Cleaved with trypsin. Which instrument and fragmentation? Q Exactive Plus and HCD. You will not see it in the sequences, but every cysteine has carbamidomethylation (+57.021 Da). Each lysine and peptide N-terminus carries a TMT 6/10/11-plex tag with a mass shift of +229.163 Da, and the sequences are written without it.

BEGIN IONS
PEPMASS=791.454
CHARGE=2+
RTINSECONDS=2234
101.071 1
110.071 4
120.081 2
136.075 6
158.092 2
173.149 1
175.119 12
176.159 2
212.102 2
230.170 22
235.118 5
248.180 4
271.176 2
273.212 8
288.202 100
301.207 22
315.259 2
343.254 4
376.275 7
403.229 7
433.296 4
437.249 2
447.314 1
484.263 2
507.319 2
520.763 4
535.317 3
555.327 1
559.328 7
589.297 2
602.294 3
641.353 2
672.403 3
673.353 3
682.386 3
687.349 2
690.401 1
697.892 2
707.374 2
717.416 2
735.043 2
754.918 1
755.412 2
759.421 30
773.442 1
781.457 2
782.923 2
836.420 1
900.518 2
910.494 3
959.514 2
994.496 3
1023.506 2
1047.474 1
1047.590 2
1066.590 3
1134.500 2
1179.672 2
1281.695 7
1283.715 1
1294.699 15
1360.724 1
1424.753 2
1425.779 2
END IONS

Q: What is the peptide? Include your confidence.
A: {"APHFVEGVIN(deam)LR": "99%"}

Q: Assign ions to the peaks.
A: y1 (175.12), y2 (288.20), y3 (403.23), y6 (672.40), y8 (900.52), y9 (1047.59), y11 (1281.70), y11²⁺ (641.35), b1 (301.21), b3 (535.32), b4 (682.39), b5 (781.46), b6 (910.49), b7²⁺ (484.26), b8 (1066.59), b9 (1179.67), b10 (1294.70), y1-NH3 (158.09), y2-NH3 (271.18), a1 (273.21), a3 (507.32), int PH (235.12), imm(H) (110.07), imm(F) (120.08), tag ion (230.17)

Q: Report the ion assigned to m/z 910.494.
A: m/z: 910.494 | Ion: b6 | Description: the first 6 residues (APHFVE), charge 1+

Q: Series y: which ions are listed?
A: y1, y2, y3, y6, y8, y9 and y11.